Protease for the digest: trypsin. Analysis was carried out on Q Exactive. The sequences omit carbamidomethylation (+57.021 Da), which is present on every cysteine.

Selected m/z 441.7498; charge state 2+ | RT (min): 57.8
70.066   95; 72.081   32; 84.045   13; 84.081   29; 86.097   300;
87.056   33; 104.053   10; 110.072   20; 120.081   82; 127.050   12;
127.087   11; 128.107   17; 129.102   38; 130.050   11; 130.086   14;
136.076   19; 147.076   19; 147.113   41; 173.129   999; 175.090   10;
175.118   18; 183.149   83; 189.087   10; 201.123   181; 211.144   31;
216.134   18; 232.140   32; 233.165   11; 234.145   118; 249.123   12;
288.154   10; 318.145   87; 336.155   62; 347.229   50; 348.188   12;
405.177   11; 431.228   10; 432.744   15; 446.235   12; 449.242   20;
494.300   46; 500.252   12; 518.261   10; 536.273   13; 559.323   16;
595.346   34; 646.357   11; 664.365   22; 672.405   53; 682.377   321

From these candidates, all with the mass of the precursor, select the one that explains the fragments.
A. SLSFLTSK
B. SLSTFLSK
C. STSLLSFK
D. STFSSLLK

SLSTFLSK, candidate B. Matched b and y ion counts: 6 for A, 9 for B, 3 for C and 3 for D.

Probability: 0.99
Matched peaks: 84.081 -> immonium K-NH3, 86.097 -> immonium L/I, 120.081 -> immonium F, 129.102 -> y1-H2O, 130.086 -> y1-NH3, 147.113 -> y1, 173.129 -> a2, 189.087 -> internal ST, 201.123 -> b2, 216.134 -> y2-H2O, 234.145 -> y2, 249.123 -> internal TF, 288.154 -> b3, 318.145 -> internal STF-H2O, 336.155 -> internal STF, 347.229 -> y3, 432.744 -> p-H2O²⁺, 449.242 -> internal LSTF, 494.300 -> y4, 518.261 -> b5-H2O, 536.273 -> b5, 595.346 -> y5, 664.365 -> y6-H2O, 682.377 -> y6